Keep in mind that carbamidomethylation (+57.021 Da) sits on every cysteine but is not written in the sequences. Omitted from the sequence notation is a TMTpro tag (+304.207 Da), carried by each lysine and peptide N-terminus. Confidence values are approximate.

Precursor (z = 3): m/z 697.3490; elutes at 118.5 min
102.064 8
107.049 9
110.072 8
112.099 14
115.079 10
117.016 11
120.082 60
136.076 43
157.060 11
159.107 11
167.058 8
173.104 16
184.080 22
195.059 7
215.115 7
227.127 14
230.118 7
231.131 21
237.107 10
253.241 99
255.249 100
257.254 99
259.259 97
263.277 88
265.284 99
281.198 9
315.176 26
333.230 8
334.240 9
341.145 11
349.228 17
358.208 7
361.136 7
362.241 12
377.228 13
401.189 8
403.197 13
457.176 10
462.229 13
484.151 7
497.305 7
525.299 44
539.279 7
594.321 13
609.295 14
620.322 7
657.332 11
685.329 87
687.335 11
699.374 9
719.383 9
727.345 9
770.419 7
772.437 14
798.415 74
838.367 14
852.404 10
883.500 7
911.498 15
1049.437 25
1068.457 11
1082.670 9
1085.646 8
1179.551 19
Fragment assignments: Imm-F = 120.082; Imm-Y = 136.076; a1 = 334.240; b1 = 362.241; y4 = 462.229; a2 = 497.305; b2 = 525.299; y5 = 609.295; a3 = 657.332; b3 = 685.329; a4 = 770.419; b4 = 798.415; y7 = 838.367; a5 = 883.500; b5 = 911.498; y9-NH3 = 1049.437; y10 = 1179.551
Possible identities:
  GYCLIINNNDFSEAR, confident, 99%
Modifications: only the fixed ones | Formula: C84[13C]7H141N23[15N]2O29S | Theoretical neutral mass: 2089.0223 Da | Precursor mass error: +1.4 ppm | Bonds covered: 8 of 14 | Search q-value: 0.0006 | Protein match: Caspase-8 (Casp8, B2CMK5) | Protein positions: 237-251 | Taxon: Cricetulus griseus | Observed mass: 2089.025 Da | Stretches of unproven order: I6-N8, N9-D10, S12-R15

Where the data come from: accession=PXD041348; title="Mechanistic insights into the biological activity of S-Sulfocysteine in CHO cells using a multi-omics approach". The material is from Cricetulus griseus. Experimental condition: run type: fraction series; strain: CHO-K1 GS; material: cells; extract: tryptic peptides, high pH reversed-phase fraction; fraction: fraction 2. Digestion protease: trypsin. The experiment used timsTOF Pro as its mass spectrometer.